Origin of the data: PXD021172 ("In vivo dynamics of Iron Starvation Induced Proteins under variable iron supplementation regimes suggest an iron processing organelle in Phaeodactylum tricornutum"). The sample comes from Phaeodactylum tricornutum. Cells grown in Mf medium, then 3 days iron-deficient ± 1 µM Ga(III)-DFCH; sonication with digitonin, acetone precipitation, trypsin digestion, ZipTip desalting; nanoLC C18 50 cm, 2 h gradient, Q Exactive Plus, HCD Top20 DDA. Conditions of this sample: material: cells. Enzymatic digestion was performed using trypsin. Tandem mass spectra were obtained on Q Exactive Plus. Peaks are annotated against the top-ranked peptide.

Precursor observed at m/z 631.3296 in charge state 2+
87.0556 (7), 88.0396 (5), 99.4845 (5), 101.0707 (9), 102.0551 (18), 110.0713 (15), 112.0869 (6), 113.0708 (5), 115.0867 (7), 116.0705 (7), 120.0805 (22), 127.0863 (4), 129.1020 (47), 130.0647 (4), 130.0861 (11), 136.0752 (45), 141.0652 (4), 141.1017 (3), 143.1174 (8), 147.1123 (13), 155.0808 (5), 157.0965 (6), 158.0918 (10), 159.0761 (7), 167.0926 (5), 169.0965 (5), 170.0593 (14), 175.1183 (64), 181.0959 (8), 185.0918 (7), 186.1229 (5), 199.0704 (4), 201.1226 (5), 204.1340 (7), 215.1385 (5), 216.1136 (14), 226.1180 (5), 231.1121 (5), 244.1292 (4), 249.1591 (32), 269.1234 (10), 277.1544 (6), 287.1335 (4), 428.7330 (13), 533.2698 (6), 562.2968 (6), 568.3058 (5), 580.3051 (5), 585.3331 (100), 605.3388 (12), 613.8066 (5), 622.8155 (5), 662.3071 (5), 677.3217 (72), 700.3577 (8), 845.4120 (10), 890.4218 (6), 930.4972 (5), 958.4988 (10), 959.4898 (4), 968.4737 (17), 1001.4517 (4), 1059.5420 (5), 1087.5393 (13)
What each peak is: 175.1183 = y1 +R, 585.3331 = y5, 700.3577 = y6 +D, 428.7330 = y7++ +R, 277.1544 = b2 +YI, 562.2968 = b4 +ER, 677.3217 = b5 +D, 845.4120 = b7 +PA, 958.4988 = b8 +L, 1087.5393 = b9 +E, 158.0918 = y1-NH3, 287.1335 = y2-NH3, 568.3058 = y5-NH3, 968.4737 = y8-NH3, 249.1591 = a2, 930.4972 = a8, 1059.5420 = a9, 622.8155 = p-NH3++, 141.1017 = int. PA-CO, 169.0965 = int. PA, 88.0396 = D immonium, 102.0551 = E immonium, 112.0869 = R-NH3 immonium, 136.0752 = Y immonium
Potential peptides:
* YIERDPALER (very high)
Formula: C55H88N16O18
Matched intensity: 59%
Organism: Phaeodactylum tricornutum
Measured neutral mass: 1260.645 Da
Stretches of unproven order: Y1-I2, P6-A7